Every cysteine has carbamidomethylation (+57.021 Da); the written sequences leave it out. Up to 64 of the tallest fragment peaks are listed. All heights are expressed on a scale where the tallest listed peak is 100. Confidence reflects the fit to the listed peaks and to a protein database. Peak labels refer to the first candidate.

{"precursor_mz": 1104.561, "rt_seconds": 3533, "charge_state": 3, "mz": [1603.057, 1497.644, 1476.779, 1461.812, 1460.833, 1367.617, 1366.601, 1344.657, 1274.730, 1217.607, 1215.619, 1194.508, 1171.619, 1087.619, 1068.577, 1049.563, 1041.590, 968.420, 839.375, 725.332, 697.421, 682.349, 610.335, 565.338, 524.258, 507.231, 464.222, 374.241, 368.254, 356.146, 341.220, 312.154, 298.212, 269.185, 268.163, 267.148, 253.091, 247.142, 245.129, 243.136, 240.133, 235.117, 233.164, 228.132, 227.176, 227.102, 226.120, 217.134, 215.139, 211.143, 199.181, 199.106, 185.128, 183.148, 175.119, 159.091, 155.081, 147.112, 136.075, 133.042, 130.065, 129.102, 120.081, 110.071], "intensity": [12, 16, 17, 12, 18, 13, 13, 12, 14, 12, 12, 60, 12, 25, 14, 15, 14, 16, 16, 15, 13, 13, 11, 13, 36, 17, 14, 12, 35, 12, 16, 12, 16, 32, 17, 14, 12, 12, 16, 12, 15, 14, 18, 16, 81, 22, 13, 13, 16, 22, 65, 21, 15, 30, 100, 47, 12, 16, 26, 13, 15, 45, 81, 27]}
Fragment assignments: y1 (175.12), y4 (524.26), y6 (725.33), y7 (839.38), y8 (968.42), y10 (1194.51), y12 (1366.60), y13 (1497.64), b2 (227.18), b3 (374.24), b10 (1274.73), y4-NH3 (507.23), a2 (199.18), int TP (199.11), int EI-CO (215.14), int PE (227.10), int PH (235.12), int EI (243.14), int HD (253.09), int PEE (356.15), Imm-H (110.07), Imm-F (120.08), Imm-W (159.09)
Match: ILFFNQEIRLWQLIMATPEENSNPHDR 0.90
Formula: C149H227N41O43S
Calculated monoisotopic mass: 3310.6557 Da
Bond coverage: 11 of 26
Precursor neutral mass: 3310.661 Da

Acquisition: Sample conditions: run type: standard. Which fragmentation method? HCD. Sample: chemically synthesised peptides.